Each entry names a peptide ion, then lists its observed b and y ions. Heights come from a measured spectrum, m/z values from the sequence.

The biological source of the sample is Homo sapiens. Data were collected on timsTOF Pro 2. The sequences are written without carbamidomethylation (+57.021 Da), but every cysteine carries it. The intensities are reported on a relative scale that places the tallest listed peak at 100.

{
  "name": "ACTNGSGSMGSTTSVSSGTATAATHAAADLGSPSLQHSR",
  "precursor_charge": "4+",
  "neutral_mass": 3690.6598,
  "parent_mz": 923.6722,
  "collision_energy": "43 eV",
  "peaks": [[333.123,74,"b3"],[640.353,81,"y5"],[727.385,98,"y6"],[824.437,67,"y7"],[911.469,53,"y8"],[923.335,9,"b10"],[968.491,9,"y9"],[981.493,38,"y20 2+"],[1032.017,69,"y21 2+"],[1081.575,88,"y10"],[1104.044,99,"y23 2+"],[1147.560,67,"y24 2+"],[1240.610,100,"y26 2+"]]
}

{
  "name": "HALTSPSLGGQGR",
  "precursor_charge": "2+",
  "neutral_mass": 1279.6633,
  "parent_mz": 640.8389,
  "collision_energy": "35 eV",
  "peaks": [[510.267,100,"b5"],[771.411,35,"y8"],[858.443,36,"y9"],[959.490,62,"y10"],[1072.575,67,"y11"],[1143.612,73,"y12"]]
}

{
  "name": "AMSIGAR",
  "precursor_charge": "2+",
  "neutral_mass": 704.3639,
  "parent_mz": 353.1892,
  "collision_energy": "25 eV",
  "peaks": [[290.117,22,"b3"],[303.178,19,"y3"],[416.262,42,"y4"],[503.294,100,"y5"],[634.334,30,"y6"]]
}

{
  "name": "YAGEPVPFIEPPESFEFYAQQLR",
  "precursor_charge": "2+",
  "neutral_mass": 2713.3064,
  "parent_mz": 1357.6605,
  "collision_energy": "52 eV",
  "peaks": [[416.262,87,"y3"],[421.172,73,"b4"],[615.357,86,"y5"],[617.293,68,"b6"],[714.346,86,"b7"],[778.421,82,"y6"],[861.414,100,"b8"],[974.498,47,"b9"],[1103.541,40,"b10"],[1611.780,56,"y13"]]
}

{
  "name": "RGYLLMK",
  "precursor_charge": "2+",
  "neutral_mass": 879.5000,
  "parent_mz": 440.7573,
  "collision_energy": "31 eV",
  "peaks": [[278.153,38,"y2"],[377.193,73,"b3"],[490.277,75,"b4"],[603.361,100,"b5"],[724.406,31,"y6"],[734.402,19,"b6"]]
}

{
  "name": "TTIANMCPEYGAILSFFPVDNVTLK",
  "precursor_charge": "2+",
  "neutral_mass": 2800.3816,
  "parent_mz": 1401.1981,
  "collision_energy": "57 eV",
  "peaks": [[574.356,45,"y5"],[632.307,92,"b6"],[689.383,49,"y6"],[792.338,100,"b7"],[885.504,76,"y8"],[1018.433,55,"b9"],[1032.572,68,"y9"],[1179.641,65,"y10"],[1181.497,53,"b10"],[1238.518,44,"b11"],[1309.555,89,"b12"],[1379.757,40,"y12"],[1492.841,8,"y13"]]
}

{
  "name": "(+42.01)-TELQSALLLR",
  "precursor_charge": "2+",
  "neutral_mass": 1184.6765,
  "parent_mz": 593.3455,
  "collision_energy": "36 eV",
  "peaks": [[288.203,33,"y2"],[386.192,39,"b3"],[401.287,31,"y3"],[514.371,29,"y4"],[585.408,31,"y5"],[601.283,16,"b5"],[672.320,18,"b6"],[672.440,43,"y6"],[800.499,100,"y7"],[913.583,31,"y8"],[1042.625,6,"y9"]]
}

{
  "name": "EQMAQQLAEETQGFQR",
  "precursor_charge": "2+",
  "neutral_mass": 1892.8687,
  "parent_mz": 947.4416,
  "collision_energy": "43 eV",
  "peaks": [[460.186,47,"b4"],[507.267,65,"y4"],[588.245,42,"b5"],[635.326,25,"y5"],[716.303,47,"b6"],[736.374,92,"y6"],[865.416,52,"y7"],[900.424,59,"b8"],[994.459,39,"y8"],[1065.496,100,"y9"],[1178.580,49,"y10"],[1306.639,64,"y11"]]
}

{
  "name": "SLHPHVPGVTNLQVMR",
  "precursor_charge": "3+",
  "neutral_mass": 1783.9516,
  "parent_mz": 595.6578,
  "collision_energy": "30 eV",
  "peaks": [[267.147,58,"y4 2+"],[405.228,55,"y3"],[413.222,75,"b8 2+"],[431.234,74,"y7 2+"],[462.756,31,"b9 2+"],[509.279,60,"y9 2+"],[513.280,84,"b10 2+"],[533.286,42,"y4"],[557.805,66,"y10 2+"],[570.301,66,"b11 2+"],[572.294,100,"b5"],[626.844,58,"b12 2+"],[646.370,90,"y5"],[671.362,57,"b6"],[675.869,35,"y12 2+"],[724.396,58,"y13 2+"],[760.413,69,"y6"],[792.925,59,"y14 2+"],[825.437,32,"b8"],[861.461,55,"y7"],[924.505,57,"b9"],[960.530,38,"y8"],[1017.551,23,"y9"],[1114.604,17,"y10"],[1139.596,32,"b11"]]
}

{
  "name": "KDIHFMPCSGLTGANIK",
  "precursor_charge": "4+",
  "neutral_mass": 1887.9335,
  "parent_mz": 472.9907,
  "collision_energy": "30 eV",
  "peaks": [[260.197,40,"y2"],[321.174,31,"b5 2+"],[357.213,24,"b3"],[374.240,41,"y3"],[435.221,29,"b7 2+"],[445.277,21,"y4"],[494.272,33,"b4"],[502.298,100,"y5"],[510.761,35,"y10 2+"],[558.752,26,"b9 2+"],[587.263,29,"b10 2+"],[603.346,71,"y6"],[641.341,24,"b5"],[716.430,31,"y7"],[758.358,34,"b14 2+"],[772.381,37,"b6"],[773.452,15,"y8"],[860.484,27,"y9"],[869.434,36,"b7"],[1116.496,3,"b9"],[1173.518,19,"b10"]]
}

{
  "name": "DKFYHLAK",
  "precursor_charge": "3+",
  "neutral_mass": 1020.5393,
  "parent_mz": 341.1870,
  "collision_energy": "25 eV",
  "peaks": [[218.150,35,"y2"],[331.234,47,"y3"],[389.716,78,"y6 2+"],[391.198,49,"b3"],[468.293,46,"y4"],[554.261,38,"b4"],[631.356,100,"y5"],[691.320,34,"b5"],[778.425,64,"y6"],[804.404,13,"b6"]]
}

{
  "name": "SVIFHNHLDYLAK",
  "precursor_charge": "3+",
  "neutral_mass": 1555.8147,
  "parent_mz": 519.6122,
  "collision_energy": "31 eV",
  "peaks": [[218.150,42,"y2"],[300.192,38,"b3"],[331.234,18,"y3"],[487.259,46,"y8 2+"],[494.297,22,"y4"],[532.270,73,"b9 2+"],[555.788,42,"y9 2+"],[609.324,25,"y5"],[629.322,100,"y10 2+"],[670.343,37,"b11 2+"],[685.864,24,"y11 2+"],[698.362,4,"b6"],[722.408,11,"y6"],[835.421,19,"b7"],[859.467,59,"y7"],[973.510,15,"y8"],[1063.532,6,"b9"],[1110.569,21,"y9"]]
}

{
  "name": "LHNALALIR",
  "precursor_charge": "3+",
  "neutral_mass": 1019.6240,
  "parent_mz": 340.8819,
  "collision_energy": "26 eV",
  "peaks": [[251.150,30,"b2"],[288.203,64,"y2"],[365.193,40,"b3"],[401.287,65,"y3"],[436.230,45,"b4"],[472.324,100,"y4"],[549.314,22,"b5"],[620.352,47,"b6"]]
}